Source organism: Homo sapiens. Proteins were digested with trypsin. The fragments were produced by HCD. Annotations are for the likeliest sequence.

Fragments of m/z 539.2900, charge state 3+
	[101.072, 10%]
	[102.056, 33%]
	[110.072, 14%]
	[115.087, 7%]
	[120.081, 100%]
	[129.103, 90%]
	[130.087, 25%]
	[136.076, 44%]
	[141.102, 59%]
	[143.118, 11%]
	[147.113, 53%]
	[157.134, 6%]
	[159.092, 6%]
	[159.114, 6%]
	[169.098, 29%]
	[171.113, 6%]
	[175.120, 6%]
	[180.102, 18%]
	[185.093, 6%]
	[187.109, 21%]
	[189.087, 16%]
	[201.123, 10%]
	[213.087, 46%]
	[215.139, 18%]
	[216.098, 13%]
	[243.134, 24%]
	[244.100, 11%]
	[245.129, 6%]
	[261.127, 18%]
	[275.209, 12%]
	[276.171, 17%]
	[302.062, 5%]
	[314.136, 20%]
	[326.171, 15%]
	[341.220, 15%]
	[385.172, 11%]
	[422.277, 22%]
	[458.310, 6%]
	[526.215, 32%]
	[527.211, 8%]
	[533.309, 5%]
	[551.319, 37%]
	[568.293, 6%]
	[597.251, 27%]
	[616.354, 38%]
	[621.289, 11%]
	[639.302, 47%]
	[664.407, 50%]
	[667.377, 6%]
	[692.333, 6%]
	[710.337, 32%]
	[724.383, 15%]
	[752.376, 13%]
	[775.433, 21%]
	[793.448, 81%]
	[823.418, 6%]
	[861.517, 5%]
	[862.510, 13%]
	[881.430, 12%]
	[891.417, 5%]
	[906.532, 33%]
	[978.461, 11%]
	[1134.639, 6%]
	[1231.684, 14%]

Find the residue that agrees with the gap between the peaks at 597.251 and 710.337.
A gap of 113.086 fits leucine or isoleucine (L/I), residue mass 113.084.

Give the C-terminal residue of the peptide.
Residue: lysine (K).

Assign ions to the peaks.
y1+: 147.11
y2+: 275.21
y3+: 422.28
y4+: 551.32
y5+: 664.41
y6+: 793.45
y7+: 906.53
y9+: 1134.64
y10+: 1231.68
y10++: 616.35
y12++: 724.38
b2+: 169.10
b4+: 385.17
b6+: 597.25
b7+: 710.34
b8+: 823.42
y1-H2O+: 129.10
y1-NH3+: 130.09
y4-H2O+: 533.31
y6-H2O+: 775.43
b7-H2O+: 692.33
a2+: 141.10
internal PN(deam)-CO: 185.09
internal PN(deam): 213.09
internal LE-CO: 215.14
internal LE: 243.13
internal FK: 276.17
internal PN(deam)T: 314.14
internal PDI: 326.17
internal PN(deam)TPD: 526.22
internal PN(deam)TPDI: 639.30
imm(E): 102.06
imm(F): 120.08

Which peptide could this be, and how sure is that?
APN(deam)TPDILEIEFKK 0.99

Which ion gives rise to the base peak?
m/z 120.081 is assigned as imm(F), that is, the immonium ion of phenylalanine.